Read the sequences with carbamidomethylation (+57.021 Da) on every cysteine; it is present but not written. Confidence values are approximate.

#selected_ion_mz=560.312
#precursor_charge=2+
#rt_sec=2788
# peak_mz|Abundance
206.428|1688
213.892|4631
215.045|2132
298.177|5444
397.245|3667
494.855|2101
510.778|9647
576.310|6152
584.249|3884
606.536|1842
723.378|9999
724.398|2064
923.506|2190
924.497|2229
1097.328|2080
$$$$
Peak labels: 576.31: y(6), 723.38: y(7) +F, 510.78: y(9)²⁺ +PK(lac), 397.25: b(3) +VPK(lac), 298.18: int. PK(lac)
Top candidate: VPK(lac)FGVSTGR (uncertain, 40%)
Observed mass: 1118.609 Da

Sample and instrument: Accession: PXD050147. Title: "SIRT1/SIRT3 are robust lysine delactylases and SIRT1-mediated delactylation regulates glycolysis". Species: Homo sapiens. The study asks whether the sirtuins SIRT1 and SIRT3 remove lysine lactylation (Kla) and which proteins they target. Proteins from wild-type, SIRT1 knockout and SIRT3 knockout HepG2 cells were digested, and lactylated or acetylated peptides were enriched with pan-specific antibodies and quantified. Protein digestion was performed with trypsin. Tandem mass spectra were obtained on Q Exactive HF by means of HCD fragmentation.